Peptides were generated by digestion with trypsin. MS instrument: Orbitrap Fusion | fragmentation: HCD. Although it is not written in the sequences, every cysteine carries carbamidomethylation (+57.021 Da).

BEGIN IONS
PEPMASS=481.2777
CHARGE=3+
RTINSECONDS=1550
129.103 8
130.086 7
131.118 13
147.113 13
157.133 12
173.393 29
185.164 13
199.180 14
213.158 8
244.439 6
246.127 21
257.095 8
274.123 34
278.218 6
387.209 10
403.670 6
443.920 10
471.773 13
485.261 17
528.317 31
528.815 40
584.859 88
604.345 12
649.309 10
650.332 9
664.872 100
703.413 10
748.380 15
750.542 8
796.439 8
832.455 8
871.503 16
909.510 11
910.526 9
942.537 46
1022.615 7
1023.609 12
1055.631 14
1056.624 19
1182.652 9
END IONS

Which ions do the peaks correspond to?
147.113 (y1 +K) | 871.503 (y8) | 942.537 (y9 +A) | 471.773 (y9(2+)) | 1055.631 (y10 +I) | 528.317 (y10(2+)) | 584.859 (y11(2+) +I) | 664.872 (y12(2+) +C) | 274.123 (b2 +IC) | 387.209 (b3 +I) | 1182.652 (b11) | 129.103 (y1-18) | 130.086 (y1-17) | 246.127 (a2) | 528.815 (y10(2+)+i)

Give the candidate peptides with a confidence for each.
ICIIAGTRPEAIK
Conf.: 99%

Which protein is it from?
UDP-N-acetylglucosamine 2-epimerase (non-hydrolyzing) (mnaA, A0A0D8FQX2), residues 5 to 17.

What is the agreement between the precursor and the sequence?
The deviation from the calculated m/z of 481.2780 is -0.7 ppm.

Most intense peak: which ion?
Identity of m/z 664.872: y12(2+) - the last 12 residues (CIIAGTRPEAIK), charge 2+.

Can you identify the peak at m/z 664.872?
m/z 664.872 represents y12(2+), namely the last 12 residues (CIIAGTRPEAIK), charge 2+.